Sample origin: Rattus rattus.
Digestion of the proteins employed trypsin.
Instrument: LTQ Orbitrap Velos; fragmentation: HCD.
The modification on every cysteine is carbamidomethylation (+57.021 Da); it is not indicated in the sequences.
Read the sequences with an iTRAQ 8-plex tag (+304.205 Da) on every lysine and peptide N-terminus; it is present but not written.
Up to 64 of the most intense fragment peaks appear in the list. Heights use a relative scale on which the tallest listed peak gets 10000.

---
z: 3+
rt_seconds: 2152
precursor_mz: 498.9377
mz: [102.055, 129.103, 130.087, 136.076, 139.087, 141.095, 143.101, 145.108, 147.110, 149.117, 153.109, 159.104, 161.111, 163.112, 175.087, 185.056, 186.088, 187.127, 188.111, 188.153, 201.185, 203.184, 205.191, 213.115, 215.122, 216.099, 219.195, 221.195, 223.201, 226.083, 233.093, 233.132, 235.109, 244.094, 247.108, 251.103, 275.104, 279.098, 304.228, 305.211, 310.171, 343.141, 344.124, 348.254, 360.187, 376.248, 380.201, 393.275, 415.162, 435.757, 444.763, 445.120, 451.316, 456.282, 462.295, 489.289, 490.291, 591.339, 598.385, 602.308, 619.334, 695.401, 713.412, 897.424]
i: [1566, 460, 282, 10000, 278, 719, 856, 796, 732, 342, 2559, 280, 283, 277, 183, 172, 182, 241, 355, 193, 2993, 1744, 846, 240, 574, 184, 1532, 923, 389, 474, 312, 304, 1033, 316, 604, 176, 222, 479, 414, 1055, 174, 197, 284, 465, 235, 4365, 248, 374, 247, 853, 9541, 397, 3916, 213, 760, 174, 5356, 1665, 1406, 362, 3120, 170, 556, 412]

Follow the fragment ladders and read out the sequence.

The uncharged mass of the precursor at m/z 498.9377 (3+) is 1493.791 Da.

From a start of water plus a proton (19.018), the y ions read from the C-terminal end:
y1 451.316: +432.298 = K(+304.21)
y2 598.385: +147.069 = F
y3 713.412: +115.027 = D
MH+ - last y ion: 781.39 = unidentified residues

Starting from a proton (1.007), the b series reads from the N-terminus:
b1 376.248: +375.241 = A with the terminal +304.21
b2 490.291: +114.043 = N
b3 619.334: +129.043 = E
b5 897.424: +278.090 = a gap that could be D + Y, or F + M, or M + M(+15.99)
How far from the last b ion to MH+ minus water? 579.36 = a gap that could be F + K(+304.21)

Between the cleavages of b 619.334 and y 713.412, by the precursor mass: 163.06 = Y

matched_peptide = ANEYDFK; calculated_mass = 1493.798 Da.

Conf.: confident
Marked peaks: 136.076 -> immonium Y | 490.291 -> b2 | 376.248 -> b1 | 451.316 -> y1 | 619.334 -> b3 | 591.339 -> a3 | 102.055 -> immonium E | 598.385 -> y2 | 305.211 -> cleaved tag | 462.295 -> a2 | 713.412 -> y3 | 279.098 -> internal-YD | 226.083 -> internal-NE-H2O | 348.254 -> a1 | 897.424 -> b5 | 602.308 -> b3-NH3 | 244.094 -> internal-NE | 216.099 -> internal-NE-CO | 251.103 -> internal-YD-CO | 695.401 -> y3-H2O